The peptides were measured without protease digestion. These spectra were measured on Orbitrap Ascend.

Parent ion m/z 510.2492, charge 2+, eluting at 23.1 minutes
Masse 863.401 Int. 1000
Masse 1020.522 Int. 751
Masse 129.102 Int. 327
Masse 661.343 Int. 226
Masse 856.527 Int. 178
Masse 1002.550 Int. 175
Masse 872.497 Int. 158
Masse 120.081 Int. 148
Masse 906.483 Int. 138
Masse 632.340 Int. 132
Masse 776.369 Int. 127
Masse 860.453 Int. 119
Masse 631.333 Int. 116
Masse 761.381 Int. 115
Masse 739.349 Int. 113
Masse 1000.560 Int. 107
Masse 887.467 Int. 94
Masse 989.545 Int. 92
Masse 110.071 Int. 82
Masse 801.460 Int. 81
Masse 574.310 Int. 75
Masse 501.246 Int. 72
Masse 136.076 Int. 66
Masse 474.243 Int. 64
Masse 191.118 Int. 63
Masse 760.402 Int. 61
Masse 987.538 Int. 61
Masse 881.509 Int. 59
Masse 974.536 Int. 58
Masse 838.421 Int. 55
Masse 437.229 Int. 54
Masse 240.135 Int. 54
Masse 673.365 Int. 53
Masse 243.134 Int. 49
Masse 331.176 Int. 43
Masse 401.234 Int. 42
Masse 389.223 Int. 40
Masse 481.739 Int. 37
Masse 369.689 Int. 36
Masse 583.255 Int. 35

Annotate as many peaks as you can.
  574.310 y4
  661.343 y5
  331.176 y5^2
  776.369 y6
  863.401 y7
  481.739 y8^2
  739.349 b7
  838.421 b8
  129.102 a2
  501.246 precursor-H2O^2
  110.071 immonium H
  136.076 immonium Y

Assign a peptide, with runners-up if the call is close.
GVSDSHRVY
Probability correct: 99%

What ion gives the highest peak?
The peak at m/z 863.401 is assigned to y7, which represents the last 7 residues (SDSHRVY), charge 1+.

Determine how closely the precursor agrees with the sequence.
The m/z should be 510.2489 in theory, so the error is +0.6 ppm.